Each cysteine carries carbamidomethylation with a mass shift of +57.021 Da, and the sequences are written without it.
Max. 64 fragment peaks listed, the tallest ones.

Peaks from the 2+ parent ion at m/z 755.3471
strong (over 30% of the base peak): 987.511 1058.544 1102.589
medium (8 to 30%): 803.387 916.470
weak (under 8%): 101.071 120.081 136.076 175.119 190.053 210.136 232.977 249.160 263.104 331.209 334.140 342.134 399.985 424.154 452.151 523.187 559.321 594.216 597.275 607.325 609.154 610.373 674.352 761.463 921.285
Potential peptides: {"[Acetyl]-M[Oxidation]DFAALEDIDGVR": 0.99}
Precursor mass error: -1.4 ppm
Intensity explained: 52%
Backbone bonds with an ion: 9 of 12
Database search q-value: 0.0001
Source protein: Protein transport protein SEC23 (CHLRE_03g180850v5, A8JH39)
Residues: 1-13
Species: Chlamydomonas reinhardtii
Neutral mass: 1508.680 Da
Residues whose order the peaks leave open: D2-F3, I9-D10, G11-V12
Peak assignments:
- 120.081: imm. F
- 175.119: y1
- 190.053: b1
- 263.104: DF internal
- 331.209: y3
- 334.140: DFA internal
- 424.154: a3
- 452.151: b3
- 523.187: b4
- 559.321: y5
- 594.216: b5
- 674.352: y6
- 803.387: y7
- 916.470: y8
- 987.511: y9
- 1058.544: y10

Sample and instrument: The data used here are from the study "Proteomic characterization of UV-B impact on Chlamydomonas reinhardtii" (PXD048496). Organism of origin: Chlamydomonas reinhardtii. Conditions of this sample: material: cells, membrane-enriched pellet; treatment: control (UV-B blocked); time: 16 h; medium: High Salt Medium. Digestion: trypsin. Mass spectrometer used: Q Exactive HF.